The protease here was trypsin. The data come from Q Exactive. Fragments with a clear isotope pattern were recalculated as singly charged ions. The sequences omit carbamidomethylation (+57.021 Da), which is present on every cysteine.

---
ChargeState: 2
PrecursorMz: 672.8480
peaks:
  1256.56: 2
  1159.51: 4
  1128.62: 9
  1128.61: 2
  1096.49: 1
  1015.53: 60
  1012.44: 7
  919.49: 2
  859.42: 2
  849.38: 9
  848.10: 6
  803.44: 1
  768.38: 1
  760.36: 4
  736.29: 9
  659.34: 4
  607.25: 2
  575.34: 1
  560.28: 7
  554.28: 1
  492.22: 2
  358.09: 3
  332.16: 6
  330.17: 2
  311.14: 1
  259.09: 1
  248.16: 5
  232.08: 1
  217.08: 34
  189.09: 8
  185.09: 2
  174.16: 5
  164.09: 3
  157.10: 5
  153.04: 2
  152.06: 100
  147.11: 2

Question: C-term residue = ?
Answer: Lysine (K)

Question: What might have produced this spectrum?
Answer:
  SELPDEVLVDTK	0.99

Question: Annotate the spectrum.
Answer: 147.11 (y1), 189.09 (a2), 217.08 (b2), 248.16 (y2), 330.17 (b3), 575.34 (y5), 803.44 (y7), 1015.53 (y9), 1128.62 (y10)

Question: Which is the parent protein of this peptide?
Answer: Acetyl-CoA carboxylase (pod-2, H2L0M0), residues 536 to 547.

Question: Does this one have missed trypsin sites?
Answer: Zero missed sites.

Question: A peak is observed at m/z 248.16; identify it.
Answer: The peak at m/z 248.16 is the ion y2, which here means the last 2 residues (TK), charge 1+.